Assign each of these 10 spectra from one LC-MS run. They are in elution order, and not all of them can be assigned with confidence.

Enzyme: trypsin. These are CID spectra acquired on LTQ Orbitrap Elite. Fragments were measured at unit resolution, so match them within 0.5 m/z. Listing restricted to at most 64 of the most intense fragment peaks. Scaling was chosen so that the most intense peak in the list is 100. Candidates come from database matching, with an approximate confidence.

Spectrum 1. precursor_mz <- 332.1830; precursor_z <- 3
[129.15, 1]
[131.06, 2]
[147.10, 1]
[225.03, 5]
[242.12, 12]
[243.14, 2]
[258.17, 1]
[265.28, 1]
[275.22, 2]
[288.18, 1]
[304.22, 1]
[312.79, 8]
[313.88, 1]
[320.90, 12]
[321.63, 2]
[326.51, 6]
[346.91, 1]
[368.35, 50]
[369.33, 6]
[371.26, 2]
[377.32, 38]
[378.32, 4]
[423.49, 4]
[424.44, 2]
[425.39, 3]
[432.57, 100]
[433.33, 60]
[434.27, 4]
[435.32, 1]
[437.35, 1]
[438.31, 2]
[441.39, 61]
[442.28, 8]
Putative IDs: {"LQEWYKK": "90%"}
Formula: C48H71N11O12
Precursor neutral mass: 993.527 Da
Fragment annotation: 312.79 -> y4 2+, 377.32 -> y5 2+ +E, 441.39 -> y6 2+ +Q, 242.12 -> b2 +LQ, 371.26 -> b3 +E

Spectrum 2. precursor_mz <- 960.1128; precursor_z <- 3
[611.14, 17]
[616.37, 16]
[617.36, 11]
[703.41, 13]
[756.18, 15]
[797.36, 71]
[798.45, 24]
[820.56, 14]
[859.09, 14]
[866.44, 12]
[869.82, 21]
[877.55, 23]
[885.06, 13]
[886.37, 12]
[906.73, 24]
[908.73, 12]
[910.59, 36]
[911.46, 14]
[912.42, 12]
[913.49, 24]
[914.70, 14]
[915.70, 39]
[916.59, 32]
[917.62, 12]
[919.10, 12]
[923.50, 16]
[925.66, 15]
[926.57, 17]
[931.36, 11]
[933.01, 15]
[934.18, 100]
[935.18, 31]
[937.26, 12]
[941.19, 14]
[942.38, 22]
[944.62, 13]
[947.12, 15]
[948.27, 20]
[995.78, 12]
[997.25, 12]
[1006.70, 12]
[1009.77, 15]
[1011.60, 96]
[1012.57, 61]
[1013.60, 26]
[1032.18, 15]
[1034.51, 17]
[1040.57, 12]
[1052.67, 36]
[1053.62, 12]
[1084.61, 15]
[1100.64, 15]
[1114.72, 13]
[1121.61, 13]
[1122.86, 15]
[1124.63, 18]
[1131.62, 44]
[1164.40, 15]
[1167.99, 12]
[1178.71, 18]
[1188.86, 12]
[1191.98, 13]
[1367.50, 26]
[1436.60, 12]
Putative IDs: {"LMEEISYDASDLSGQNITIDADYVSK as its M+1 isotope": "90%"}
Formula: C123H193N29O48S
Precursor neutral mass: 2877.317 Da (M+1 peak)
Fragment annotation: 797.36 -> y7, 910.59 -> y8 +I, 1011.60 -> y9 +T, 1124.63 -> y10 +I, 913.49 -> y17 2+, 1006.70 -> y19 2+ +DA, 1131.62 -> y21 2+ +SY, 616.37 -> b5, 703.41 -> b6 +S, 866.44 -> b7 +Y, 1052.67 -> b9 +DA, 1367.50 -> b12 +SDL, 820.56 -> b15 2+ +SGQ, 877.55 -> b16 2+ +N, 934.18 -> b17 2+ +I, 1034.51 -> b9-H2O, 1121.61 -> b10-H2O, 1032.18 -> b19-H2O 2+, 756.18 -> y14 2+ or b14 2+, 798.45 -> y7 iso1, 911.46 -> y8 iso1, 1012.57 -> y9 iso1, 1053.62 -> b9 iso1

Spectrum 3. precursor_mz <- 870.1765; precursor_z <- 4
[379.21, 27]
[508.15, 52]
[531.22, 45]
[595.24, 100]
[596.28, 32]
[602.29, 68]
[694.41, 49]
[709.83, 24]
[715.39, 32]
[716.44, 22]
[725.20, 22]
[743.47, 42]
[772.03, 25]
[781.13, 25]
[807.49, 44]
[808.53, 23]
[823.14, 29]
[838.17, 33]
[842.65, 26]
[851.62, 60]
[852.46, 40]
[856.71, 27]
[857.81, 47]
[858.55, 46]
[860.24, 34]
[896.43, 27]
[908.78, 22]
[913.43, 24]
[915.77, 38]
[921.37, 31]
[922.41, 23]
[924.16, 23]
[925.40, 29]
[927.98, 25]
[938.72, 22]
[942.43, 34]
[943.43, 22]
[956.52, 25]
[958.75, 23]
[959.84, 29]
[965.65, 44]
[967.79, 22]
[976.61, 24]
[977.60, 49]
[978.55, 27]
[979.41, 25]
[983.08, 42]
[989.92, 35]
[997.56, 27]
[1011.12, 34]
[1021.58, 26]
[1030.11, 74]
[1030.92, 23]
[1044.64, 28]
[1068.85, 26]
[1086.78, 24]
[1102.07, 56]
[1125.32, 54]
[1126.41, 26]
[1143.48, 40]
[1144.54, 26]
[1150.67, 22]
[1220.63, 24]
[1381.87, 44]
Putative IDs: {"AKLVYDQVSDWLENTGDWQPESEAIAEQVR as its M+1 isotope": "85%"}
Formula: C153H230N40O53
Precursor neutral mass: 3476.677 Da (M+1 peak)
Fragment annotation: 531.22 -> y4, 602.29 -> y5 +A, 715.39 -> y6 +I, 772.03 -> y13 2+, 857.81 -> y15 2+ +GD, 908.78 -> y16 2+ +T, 965.65 -> y17 2+ +N, 1030.11 -> y18 2+ +E, 1086.78 -> y19 2+ +L, 709.83 -> b12 2+, 967.79 -> b17 2+, 1125.32 -> b19 2+ +WQ, 1381.87 -> b24 2+, 956.52 -> y17-H2O 2+, 976.61 -> a9

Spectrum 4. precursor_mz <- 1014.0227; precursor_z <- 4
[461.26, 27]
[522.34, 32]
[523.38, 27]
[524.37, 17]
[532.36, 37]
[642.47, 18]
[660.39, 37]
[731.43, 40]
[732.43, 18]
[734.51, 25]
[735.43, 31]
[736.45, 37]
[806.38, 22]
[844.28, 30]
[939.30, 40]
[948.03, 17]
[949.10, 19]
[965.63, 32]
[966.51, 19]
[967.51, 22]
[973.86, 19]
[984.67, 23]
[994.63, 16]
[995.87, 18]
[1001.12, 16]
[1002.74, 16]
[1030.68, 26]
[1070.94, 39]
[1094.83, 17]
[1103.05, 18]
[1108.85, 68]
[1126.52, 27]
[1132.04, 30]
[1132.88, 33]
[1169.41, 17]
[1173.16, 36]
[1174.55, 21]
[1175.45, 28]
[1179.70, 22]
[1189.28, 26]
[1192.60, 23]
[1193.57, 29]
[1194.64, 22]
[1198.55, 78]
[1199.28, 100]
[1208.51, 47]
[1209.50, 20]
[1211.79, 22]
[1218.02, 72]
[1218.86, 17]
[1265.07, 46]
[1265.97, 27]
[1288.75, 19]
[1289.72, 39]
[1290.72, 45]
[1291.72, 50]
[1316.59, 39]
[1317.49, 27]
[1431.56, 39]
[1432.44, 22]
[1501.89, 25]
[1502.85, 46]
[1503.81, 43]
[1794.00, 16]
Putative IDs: {"AALTQPLNALREWAANRPELQALCTQYGELAQAGTQR": "90%"}
Formula: C175H282N54O55S
Precursor neutral mass: 4052.062 Da
Fragment annotation: 461.26 -> y4, 532.36 -> y5 +A, 660.39 -> y6 +Q, 731.43 -> y7 +A, 844.28 -> y8 +L, 1030.68 -> y10 +GE, 1193.57 -> y11 +Y, 939.30 -> b17 2+, 1108.85 -> b20 2+ +PEL, 1208.51 -> b22 2+ +QA, 1265.07 -> b23 2+ +L, 1316.59 -> b24 2+ +C, 1070.94 -> b29 3+, 1132.04 -> b31 3+ +LA, 1198.55 -> b33 3+ +QA, 642.47 -> y6-H2O, 1199.28 -> b22-H2O 2+, 732.43 -> y7 iso1, 1194.64 -> y11 iso1

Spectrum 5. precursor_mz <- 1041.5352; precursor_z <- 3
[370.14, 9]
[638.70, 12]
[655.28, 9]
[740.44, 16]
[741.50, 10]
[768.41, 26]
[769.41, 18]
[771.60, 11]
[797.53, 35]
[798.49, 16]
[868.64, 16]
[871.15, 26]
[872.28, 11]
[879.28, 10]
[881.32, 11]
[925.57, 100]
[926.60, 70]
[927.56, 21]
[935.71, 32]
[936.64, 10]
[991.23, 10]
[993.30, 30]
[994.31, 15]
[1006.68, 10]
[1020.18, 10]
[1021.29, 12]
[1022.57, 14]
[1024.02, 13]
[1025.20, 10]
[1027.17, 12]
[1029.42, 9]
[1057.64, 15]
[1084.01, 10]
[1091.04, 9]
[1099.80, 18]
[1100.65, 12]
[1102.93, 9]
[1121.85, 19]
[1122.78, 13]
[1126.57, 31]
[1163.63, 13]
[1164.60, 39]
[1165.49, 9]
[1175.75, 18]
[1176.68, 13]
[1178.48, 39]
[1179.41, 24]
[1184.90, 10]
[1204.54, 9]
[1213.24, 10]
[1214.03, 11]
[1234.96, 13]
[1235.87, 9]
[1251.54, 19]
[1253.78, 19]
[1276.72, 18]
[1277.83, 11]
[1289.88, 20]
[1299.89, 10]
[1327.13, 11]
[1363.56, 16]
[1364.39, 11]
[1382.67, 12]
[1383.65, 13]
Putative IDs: unassigned
Precursor neutral mass: 3121.584 Da

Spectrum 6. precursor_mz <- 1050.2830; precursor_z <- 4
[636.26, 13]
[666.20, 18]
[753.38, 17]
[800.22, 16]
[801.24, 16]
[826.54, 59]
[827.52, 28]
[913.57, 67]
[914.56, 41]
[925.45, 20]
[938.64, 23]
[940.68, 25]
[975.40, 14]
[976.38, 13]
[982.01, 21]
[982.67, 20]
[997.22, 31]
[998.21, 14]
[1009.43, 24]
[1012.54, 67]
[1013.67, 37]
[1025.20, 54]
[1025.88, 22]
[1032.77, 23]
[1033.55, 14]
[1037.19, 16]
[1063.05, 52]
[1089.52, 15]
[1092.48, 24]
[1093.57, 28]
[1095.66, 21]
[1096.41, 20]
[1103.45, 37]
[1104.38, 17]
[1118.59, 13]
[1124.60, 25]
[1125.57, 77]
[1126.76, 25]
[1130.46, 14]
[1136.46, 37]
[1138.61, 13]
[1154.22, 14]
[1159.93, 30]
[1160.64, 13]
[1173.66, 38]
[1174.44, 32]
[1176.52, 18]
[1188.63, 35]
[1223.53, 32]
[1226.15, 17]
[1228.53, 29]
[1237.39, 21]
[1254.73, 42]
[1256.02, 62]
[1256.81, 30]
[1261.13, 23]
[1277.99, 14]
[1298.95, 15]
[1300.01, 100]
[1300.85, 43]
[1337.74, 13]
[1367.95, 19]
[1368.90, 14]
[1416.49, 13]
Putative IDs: {"YHMGFSSDFQTDGGLVHLALAFNPSHLEIVSPVVIGSVR as its M+1 isotope": "60%", "YHMGFSSDFQ[Deamidated]TDGGLVHLALAFNPSHLEIVSPVVIGSVR": "15%", "YHMGFSSDFQTDGGLVHLALAFN[Deamidated]PSHLEIVSPVVIGSVR": "5%"}
Precursor neutral mass: 4197.103 Da (M+1 peak)
Fragment annotation, taking the likeliest candidate: 826.54 -> y8, 913.57 -> y9 +S, 1012.54 -> y10 +V, 1125.57 -> y11 +I, 1254.73 -> y12 +E, 1367.95 -> y13 +L, 1103.45 -> y21 2+, 1159.93 -> y22 2+ +L, 1228.53 -> y23 2+ +H, 1277.99 -> y24 2+ +V, 1256.02 -> y36 3+, 1300.01 -> y37 3+ +M, 636.26 -> b5, 925.45 -> b8 +SSD, 1416.49 -> b12, 940.68 -> b17 2+, 997.22 -> b18 2+ +L, 1032.77 -> b19 2+ +A, 1025.20 -> b28 3+, 1124.60 -> b21 2+ or b31 3+, 827.52 -> y8 iso1, 914.56 -> y9 iso1, 1013.67 -> y10 iso1, 1126.76 -> y11 iso1, 1368.90 -> y13 iso1

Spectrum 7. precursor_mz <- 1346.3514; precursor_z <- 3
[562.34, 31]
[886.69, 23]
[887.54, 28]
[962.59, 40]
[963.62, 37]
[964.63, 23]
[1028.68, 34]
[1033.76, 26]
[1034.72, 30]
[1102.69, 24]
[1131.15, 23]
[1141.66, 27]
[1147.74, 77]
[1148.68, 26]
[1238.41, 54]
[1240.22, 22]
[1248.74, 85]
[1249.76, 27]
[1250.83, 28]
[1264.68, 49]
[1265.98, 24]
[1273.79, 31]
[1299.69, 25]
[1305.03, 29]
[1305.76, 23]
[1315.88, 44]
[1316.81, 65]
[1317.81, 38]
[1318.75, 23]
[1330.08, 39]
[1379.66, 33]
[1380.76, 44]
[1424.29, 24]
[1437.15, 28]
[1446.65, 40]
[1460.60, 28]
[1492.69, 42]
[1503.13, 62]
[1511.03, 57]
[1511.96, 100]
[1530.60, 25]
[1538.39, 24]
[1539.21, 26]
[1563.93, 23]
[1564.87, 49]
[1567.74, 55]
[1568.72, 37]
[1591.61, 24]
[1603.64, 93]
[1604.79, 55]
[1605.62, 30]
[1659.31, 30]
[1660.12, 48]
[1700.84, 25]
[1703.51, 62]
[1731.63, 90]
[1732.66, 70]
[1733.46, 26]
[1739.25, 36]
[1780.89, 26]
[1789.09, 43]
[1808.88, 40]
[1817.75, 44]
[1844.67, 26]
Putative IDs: {"ELGYLGSLAICNVPGSSLVRESDLALMTNAGTEIGVASTK": "90%"}
Formula: C173H290N46O60S2
Precursor neutral mass: 4036.032 Da
Fragment annotation: 562.34 -> y6, 962.59 -> y10, 1033.76 -> y11 +A, 1147.74 -> y12 +N, 1248.74 -> y13 +T, 1379.66 -> y14 +M, 1492.69 -> y15 +L, 1563.93 -> y16 +A, 1511.03 -> y30 2+, 1567.74 -> y31 2+ +I, 1659.31 -> y33 2+ +LA, 1731.63 -> y35 2+ +GS, 1265.98 -> y38 3+ +GYL, 1330.08 -> b26 2+, 1503.13 -> b29 2+ +MTN, 1538.39 -> b30 2+ +A, 1102.69 -> b11-H2O, 1305.76 -> a13, 1437.15 -> b28-H2O 2+ or b28-NH3 2+, 1148.68 -> y12 iso1, 1249.76 -> y13 iso1

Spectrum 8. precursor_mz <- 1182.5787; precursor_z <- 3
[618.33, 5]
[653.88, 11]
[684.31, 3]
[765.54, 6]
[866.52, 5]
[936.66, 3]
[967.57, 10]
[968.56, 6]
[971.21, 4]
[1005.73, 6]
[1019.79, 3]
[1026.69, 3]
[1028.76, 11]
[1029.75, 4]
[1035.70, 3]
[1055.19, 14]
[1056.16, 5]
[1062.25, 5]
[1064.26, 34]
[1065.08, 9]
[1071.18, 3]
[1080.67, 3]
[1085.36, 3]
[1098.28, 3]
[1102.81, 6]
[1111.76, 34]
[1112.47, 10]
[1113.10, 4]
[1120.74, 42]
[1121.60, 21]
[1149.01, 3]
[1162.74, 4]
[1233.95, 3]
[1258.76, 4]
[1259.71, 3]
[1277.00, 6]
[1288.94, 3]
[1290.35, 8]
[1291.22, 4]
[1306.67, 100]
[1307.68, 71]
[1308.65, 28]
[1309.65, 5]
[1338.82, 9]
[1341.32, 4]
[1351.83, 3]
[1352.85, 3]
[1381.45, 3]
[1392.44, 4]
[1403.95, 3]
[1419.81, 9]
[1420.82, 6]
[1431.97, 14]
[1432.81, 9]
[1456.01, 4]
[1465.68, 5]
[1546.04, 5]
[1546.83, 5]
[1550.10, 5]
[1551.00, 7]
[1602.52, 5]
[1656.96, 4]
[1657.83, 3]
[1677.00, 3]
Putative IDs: {"ATAVLDIGCGEGYYTHAFADALPEITTFGLDVSK": "99%"}
Formula: C160H241N37O52S
Precursor neutral mass: 3544.714 Da
Fragment annotation: 618.33 -> y6, 765.54 -> y7 +F, 866.52 -> y8 +T, 967.57 -> y9 +T, 1080.67 -> y10 +I, 1306.67 -> y12 +PE, 653.88 -> y12 2+, 1419.81 -> y13 +L, 1677.00 -> y16 +ADA, 1258.76 -> y23 2+, 1351.83 -> y25 2+ +GE, 1431.97 -> y27 2+ +GC, 1546.04 -> y29 2+ +DI, 1602.52 -> y30 2+ +L, 684.31 -> b7, 971.21 -> b19 2+, 1028.76 -> b20 2+ +D, 1064.26 -> b21 2+ +A, 1120.74 -> b22 2+ +L, 1290.35 -> b25 2+ +PEI, 1656.96 -> b32 2+, 1055.19 -> b21-H2O 2+, 1111.76 -> b22-H2O 2+, 968.56 -> y9 iso1, 1307.68 -> y12 iso1, 1420.82 -> y13 iso1

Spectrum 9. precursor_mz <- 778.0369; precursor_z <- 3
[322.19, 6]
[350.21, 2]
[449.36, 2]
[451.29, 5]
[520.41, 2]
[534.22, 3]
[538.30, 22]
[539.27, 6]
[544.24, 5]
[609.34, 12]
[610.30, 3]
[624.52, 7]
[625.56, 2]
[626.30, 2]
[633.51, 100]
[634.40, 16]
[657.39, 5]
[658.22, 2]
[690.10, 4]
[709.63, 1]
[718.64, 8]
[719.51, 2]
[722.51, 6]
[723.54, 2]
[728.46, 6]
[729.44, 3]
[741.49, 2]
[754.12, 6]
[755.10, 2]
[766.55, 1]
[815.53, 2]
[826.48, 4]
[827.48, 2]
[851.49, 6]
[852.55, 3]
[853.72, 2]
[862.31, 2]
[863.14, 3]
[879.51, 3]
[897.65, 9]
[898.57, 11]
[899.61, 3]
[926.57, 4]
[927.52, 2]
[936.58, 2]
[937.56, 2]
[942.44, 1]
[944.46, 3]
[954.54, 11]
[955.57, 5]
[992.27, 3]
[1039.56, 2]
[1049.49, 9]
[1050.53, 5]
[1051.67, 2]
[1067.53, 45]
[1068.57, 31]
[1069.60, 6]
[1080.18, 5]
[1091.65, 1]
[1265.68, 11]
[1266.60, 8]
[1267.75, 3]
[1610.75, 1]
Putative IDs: {"YWFESLAGIPCDVEIASEFR": "99%"}
Formula: C108H154N24O32S
Precursor neutral mass: 2331.089 Da
Fragment annotation: 451.29 -> y3 +EFR, 538.30 -> y4 +S, 609.34 -> y5 +A, 722.51 -> y6 +I, 851.49 -> y7 +E, 1265.68 -> y11, 633.51 -> y11 2+, 690.10 -> y12 2+ +I, 718.64 -> y13 2+ +G, 754.12 -> y14 2+ +A, 992.27 -> y18 2+, 350.21 -> b2 +YW, 626.30 -> b4 +FE, 826.48 -> b6 +SL, 954.54 -> b8 +AG, 1067.53 -> b9 +I, 1610.75 -> b14, 624.52 -> y11-H2O 2+, 879.51 -> b7-H2O, 1049.49 -> b9-H2O, 926.57 -> a8, 897.65 -> b7 or b16 2+, 539.27 -> y4 iso1, 610.30 -> y5 iso1, 723.54 -> y6 iso1, 827.48 -> b6 iso1, 852.55 -> y7 iso1, 955.57 -> b8 iso1, 1050.53 -> b9-H2O iso1, 1068.57 -> b9 iso1, 1266.60 -> y11 iso1

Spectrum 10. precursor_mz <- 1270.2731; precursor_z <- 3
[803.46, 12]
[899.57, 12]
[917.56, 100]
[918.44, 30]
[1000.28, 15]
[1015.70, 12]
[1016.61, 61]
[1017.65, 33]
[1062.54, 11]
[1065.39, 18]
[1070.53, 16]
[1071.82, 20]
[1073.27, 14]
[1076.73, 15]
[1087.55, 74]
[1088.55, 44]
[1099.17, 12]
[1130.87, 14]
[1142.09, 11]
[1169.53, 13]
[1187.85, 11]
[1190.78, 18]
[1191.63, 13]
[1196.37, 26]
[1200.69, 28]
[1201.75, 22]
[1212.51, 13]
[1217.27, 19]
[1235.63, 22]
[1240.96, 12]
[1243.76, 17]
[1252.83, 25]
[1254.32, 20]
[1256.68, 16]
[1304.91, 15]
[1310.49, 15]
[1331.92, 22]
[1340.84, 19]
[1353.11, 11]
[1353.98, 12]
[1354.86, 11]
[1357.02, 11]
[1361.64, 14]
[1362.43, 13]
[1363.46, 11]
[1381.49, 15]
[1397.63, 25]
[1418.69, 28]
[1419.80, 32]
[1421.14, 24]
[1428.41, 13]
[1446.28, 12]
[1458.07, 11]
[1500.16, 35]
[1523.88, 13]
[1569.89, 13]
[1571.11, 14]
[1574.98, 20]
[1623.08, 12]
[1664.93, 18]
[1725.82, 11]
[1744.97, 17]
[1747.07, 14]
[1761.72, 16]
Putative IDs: {"MLVSSDKLSNDPMNVIDWVN[Deamidated]MFALAVNEENAAGGR": "35%", "MLVSSDKLSNDPMNVIDWVNMFALAVNEENAAGGR as its M+1 isotope": "25%", "MLVSSDKLSN[Deamidated]DPMNVIDWVNMFALAVNEENAAGGR": "15%", "MLVSSDKLSNDPMN[Deamidated]VIDWVNMFALAVNEENAAGGR": "10%"}
Precursor neutral mass: 3807.797 Da
Fragment annotation, taking the likeliest candidate: 803.46 -> y8, 917.56 -> y9 +N, 1016.61 -> y10 +V, 1087.55 -> y11 +A, 1200.69 -> y12 +L, 1664.93 -> y16, 1310.49 -> y24 2+, 1190.78 -> b11, 1744.97 -> b16, 1073.27 -> b19 2+ +DWV, 1361.64 -> b24 2+, 1397.63 -> b25 2+ +A, 899.57 -> y9-H2O, 1196.37 -> y22 2+ or b21 2+, 1418.69 -> b13 or y14, 918.44 -> y9 iso1, 1017.65 -> y10 iso1, 1088.55 -> y11 iso1, 1191.63 -> b11 iso1, 1201.75 -> y12 iso1